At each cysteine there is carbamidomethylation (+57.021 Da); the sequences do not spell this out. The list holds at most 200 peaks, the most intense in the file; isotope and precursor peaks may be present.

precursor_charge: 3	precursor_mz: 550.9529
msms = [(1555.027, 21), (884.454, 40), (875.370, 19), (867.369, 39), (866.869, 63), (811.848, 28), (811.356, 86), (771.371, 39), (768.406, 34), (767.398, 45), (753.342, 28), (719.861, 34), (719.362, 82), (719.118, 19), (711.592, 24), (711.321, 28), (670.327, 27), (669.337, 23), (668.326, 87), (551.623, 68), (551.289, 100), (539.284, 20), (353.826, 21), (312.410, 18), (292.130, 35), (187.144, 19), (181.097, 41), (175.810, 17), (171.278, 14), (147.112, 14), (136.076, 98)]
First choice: VRNNADTLVYQTEK (confidence 0.90)
Error: -0.3 ppm | Intensity explained: 31% | Cleavages seen: 5 of 13 | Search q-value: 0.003 | Specificity: one end was not made by the enzyme | Residues whose order the peaks leave open: V1-D6, Y10-E13
Labelled peaks:
136.076  imm. Y
147.112  y1
668.326  y5
670.327  b6
767.398  y6
768.406  y6 M+1
771.371  b7
884.454  b8

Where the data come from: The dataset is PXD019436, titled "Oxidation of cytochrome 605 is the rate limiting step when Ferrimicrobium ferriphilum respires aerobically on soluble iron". Sample source (organism): Ferrimicrobium acidiphilum DSM 19497. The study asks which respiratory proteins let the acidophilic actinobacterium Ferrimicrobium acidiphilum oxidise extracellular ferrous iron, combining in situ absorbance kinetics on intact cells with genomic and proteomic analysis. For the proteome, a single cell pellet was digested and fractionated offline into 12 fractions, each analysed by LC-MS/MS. The sample: strain: DSM 19497; material: cells. The proteins underwent trypsin digestion. MS instrument: Orbitrap Fusion | fragmentation: HCD.